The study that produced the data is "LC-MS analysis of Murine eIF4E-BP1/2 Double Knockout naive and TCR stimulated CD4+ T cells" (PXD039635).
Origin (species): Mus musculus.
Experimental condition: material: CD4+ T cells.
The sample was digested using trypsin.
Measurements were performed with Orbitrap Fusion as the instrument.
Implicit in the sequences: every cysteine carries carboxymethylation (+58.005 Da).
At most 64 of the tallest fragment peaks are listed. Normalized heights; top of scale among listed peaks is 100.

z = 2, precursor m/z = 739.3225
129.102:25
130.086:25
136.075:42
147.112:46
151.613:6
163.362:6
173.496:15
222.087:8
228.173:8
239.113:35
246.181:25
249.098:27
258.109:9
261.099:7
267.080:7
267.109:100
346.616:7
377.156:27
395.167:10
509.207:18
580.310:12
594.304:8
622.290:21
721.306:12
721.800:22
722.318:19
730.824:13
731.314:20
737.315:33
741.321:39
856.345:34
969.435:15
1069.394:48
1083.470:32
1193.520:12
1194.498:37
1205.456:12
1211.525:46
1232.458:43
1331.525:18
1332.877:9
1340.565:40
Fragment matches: b2 at 267.109 | b10 at 1069.394 | y1 at 147.112 | y11 at 1211.525 | b11 at 1232.458 | imm Y at 136.075 | y12 at 1340.565 | y7 at 741.321 | y11-NH3 at 1194.498 | a2 at 239.113 | y8 at 856.345 | b6 at 737.315 | y10 at 1083.470 | b3-H2O at 377.156 | b2-H2O at 249.098 | y1-NH3 at 130.086 | y2 at 246.181 | y1-H2O at 129.102 | b5 at 622.290 | b4 at 509.207 | b12 at 1331.525 | y9 at 969.435 | y6 at 580.310 | y11-H2O at 1193.520 | b3 at 395.167 | int(EQ) at 258.109
Ranked matches:
1) HEQNIDCGGGYVK (prob. 99%)
Modified residues: only the fixed ones
Formula: C61H92N18O23S
Calculated mass: 1476.6303 Da
Precursor mass error: +0.1 ppm
Cleavages seen: 10 of 12
Measured neutral mass: 1476.630 Da
Residues the ladder does not order: none